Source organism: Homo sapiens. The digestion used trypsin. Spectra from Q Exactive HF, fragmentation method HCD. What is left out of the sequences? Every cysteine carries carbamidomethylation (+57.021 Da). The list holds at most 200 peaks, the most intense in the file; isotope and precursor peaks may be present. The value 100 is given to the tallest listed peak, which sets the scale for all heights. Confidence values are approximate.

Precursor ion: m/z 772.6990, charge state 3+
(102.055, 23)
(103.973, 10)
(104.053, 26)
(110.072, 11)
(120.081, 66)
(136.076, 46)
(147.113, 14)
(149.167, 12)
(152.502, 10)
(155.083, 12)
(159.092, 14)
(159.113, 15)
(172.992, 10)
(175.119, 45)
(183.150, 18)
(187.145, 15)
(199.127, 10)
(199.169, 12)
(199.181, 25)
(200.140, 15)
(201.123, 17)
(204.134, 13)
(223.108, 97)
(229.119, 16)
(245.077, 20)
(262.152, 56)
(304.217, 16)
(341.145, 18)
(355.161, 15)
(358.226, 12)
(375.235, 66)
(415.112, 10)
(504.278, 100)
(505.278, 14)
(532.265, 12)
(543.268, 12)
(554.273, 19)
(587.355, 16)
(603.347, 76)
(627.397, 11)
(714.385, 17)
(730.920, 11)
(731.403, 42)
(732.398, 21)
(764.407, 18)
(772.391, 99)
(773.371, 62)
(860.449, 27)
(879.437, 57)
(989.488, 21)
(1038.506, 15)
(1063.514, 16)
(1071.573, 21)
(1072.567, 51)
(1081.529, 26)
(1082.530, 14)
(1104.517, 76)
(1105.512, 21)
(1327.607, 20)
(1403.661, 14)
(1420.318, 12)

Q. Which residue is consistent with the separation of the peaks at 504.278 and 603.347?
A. Spacing 99.069 -> valine (V), residue mass 99.068.

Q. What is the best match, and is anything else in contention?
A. SYFRPIDTTMDEEQVELSR (99%)

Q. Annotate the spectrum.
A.
- 102.06: imm. E
- 104.05: imm. M
- 120.08: imm. F
- 136.08: imm. Y
- 175.12: y1
- 201.12: internal-LS
- 223.11: a2
- 229.12: internal-ID
- 245.08: internal-DE
- 262.15: y2
- 375.24: y3
- 504.28: y4
- 505.28: y4+i
- 532.27: b9-18^2
- 554.27: b4
- 603.35: y5
- 714.39: y6-17
- 731.40: y6
- 764.41: b6
- 860.45: y7
- 879.44: b7
- 989.49: y8
- 1063.51: b9-18
- 1081.53: b9
- 1082.53: b9+i
- 1104.52: y9
- 1105.51: y9+i
- 1327.61: b11

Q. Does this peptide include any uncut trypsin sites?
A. Missed sites: 0.

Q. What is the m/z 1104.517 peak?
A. m/z 1104.517 is assigned as y9, that is, the last 9 residues (DEEQVELSR), charge 1+.

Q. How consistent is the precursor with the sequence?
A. Computed m/z 772.6986, giving +0.5 ppm error.

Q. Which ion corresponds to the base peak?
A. The signal at m/z 504.278 corresponds to y4, namely the last 4 residues (ELSR), charge 1+.